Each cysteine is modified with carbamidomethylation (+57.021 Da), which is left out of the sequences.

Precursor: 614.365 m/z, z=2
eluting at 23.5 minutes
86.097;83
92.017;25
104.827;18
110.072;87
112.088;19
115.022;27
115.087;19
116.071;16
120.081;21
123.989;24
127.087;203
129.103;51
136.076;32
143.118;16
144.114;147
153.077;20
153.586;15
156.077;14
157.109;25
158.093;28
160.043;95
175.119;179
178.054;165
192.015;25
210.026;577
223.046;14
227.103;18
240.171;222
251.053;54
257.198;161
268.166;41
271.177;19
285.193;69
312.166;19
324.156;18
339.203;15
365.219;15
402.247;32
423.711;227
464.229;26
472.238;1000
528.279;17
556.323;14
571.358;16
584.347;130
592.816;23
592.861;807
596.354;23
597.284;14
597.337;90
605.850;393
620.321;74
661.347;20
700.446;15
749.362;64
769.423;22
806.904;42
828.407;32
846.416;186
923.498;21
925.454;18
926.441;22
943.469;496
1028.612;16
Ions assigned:
175.119: y1 +R
700.446: y6
528.279: b4
769.423: b7 +IGA
157.109: y1-18
158.093: y1-17
271.177: y2-17
923.498: b8-17
605.850: precursor-17^2
86.097: imm L/I
112.088: imm R-17
Best hit: RLEEIGAK(carb)LR
Estimated confidence: very low, 35%
Close rivals: another sequence or form (medium, 65%)
Observed mass: 1226.715 Da

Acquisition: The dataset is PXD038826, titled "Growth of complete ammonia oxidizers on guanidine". The sample analysed here came from Candidatus Nitrospira inopinata. The sample was digested using trypsin. The measurements used Q Exactive HF as the mass spectrometer and HCD for fragmentation.